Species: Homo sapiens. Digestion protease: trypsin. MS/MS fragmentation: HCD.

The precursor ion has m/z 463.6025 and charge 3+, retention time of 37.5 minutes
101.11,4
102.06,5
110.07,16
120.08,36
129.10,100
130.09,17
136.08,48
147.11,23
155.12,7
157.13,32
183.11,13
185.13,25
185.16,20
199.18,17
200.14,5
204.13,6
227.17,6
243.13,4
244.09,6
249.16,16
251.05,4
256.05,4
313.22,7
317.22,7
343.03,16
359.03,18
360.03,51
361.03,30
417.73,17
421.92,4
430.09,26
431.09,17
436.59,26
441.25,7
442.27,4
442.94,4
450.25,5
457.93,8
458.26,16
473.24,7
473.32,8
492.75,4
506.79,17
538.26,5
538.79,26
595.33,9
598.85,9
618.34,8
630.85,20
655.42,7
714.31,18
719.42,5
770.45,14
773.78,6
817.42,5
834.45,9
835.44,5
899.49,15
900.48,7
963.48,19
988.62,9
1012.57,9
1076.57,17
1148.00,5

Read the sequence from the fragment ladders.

The precursor at m/z 463.6025 with charge 3+ has a neutral mass of 1387.786 Da.

y series, read from the C-terminus, starting from water plus a proton (19.018):
y1 147.11: +128.09 = K
y2 204.13: +57.02 = G
y3 317.22: +113.09 = L/I
y4 473.32: +156.10 = R
y6 719.42: +246.10 = a gap that could be M(+15.99) + V
y7 834.45: +115.03 = D
y8 963.48: +129.03 = E
y9 1076.57: +113.09 = L/I
Interval from the last y ion to the full peptide (MH+): 312.22 = a gap of unknown composition

b series from the N-terminal end, starting value H+ (1.007):
b2 200.14: +199.13 = a gap that could be A + K
b3 313.22: +113.08 = L/I
b 817.42: +504.20 = a gap of unknown composition

Across the two ladders, b 817.42 to the complement of y 719.42: 147.04 = M(+15.99)
Across the two ladders, b 817.42 to the complement of y 473.32: 99.06 = V

These singly charged ions give only part of the sequence: <199.13>LLEDM(ox)VRLGK. Leu and Ile weigh the same, so both are written L.

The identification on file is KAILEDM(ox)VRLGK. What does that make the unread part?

- KA: calculated 199.132, observed 199.13
Total: 1387.786 Da calculated, 1387.786 Da from the precursor.

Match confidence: 99%
Peak annotations: 101.11 a1, 102.06 immonium E, 129.10 y1-H2O, 130.09 y1-NH3, 147.11 y1, 183.11 b2-NH3, 200.14 b2, 204.13 y2, 313.22 b3, 317.22 y3, 417.73 y7++, 442.27 precursor-CH4SO+++, 457.93 precursor-NH3+++, 473.24 y8-H2O++, 473.32 y4, 506.79 y9-CH4SO++, 538.79 y9++, 595.33 y10++, 598.85 y11-CH4SO++, 630.85 y11++, 655.42 y6-CH4SO, 719.42 y6, 770.45 y7-CH4SO, 817.42 b7, 834.45 y7, 899.49 y8-CH4SO, 963.48 y8, 1076.57 y9